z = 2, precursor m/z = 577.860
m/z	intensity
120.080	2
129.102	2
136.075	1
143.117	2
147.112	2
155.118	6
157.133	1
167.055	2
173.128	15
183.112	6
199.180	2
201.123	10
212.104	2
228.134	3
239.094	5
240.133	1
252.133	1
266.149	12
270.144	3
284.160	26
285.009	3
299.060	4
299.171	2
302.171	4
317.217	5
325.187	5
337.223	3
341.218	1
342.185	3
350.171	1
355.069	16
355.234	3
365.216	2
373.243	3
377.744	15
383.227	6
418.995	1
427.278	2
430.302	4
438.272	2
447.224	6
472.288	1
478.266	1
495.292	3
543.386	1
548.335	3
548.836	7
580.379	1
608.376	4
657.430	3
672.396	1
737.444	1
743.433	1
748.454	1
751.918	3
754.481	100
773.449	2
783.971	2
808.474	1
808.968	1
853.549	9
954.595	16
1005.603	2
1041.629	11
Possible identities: {"LSTVPNIIGIK": "near certain"}
Modifications: none
Calculated monoisotopic mass: 1153.7071 Da
Bond coverage: 9 of 10
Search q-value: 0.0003
Measured neutral mass: 1153.705 Da
Marked peaks:
754.481,y7
284.160,b3-H2O
954.595,y9
377.744,y7^2+
173.128,a2
1041.629,y10
201.123,b2
853.549,y8
383.227,b4-H2O
183.112,b2-H2O
325.187,internal-PNI
317.217,y3
430.302,y4
608.376,internal-PNIIGI
302.171,b3
495.292,internal-PNIIG
228.134,internal-NI
657.430,y6
147.112,y1
438.272,internal-PNII
212.104,internal-PN
129.102,y1-H2O
427.278,y8^2+
543.386,y5
341.218,internal-NII

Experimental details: The enzyme used for digestion was trypsin. Acquisition details: instrument LTQ Orbitrap Elite, fragmentation HCD.